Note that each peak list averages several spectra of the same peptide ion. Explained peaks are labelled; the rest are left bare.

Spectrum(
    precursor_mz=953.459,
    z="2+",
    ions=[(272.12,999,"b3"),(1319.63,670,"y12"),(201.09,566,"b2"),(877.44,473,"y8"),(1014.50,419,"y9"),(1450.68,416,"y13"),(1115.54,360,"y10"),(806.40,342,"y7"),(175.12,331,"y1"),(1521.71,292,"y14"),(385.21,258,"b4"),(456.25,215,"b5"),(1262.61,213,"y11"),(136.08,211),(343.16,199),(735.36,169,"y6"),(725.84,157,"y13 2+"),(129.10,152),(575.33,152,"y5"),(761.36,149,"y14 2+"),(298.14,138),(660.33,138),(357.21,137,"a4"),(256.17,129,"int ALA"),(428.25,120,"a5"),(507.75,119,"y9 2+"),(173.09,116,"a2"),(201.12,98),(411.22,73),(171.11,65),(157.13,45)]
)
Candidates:
1. AEALAMGFTHAAC(+57.02)GPFVR - 0.99
Order not fixed by the main ion series: A1-E2, G14-V17

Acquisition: Sampled organism(s): Escherichia coli. Note that fragmentation was by HCD.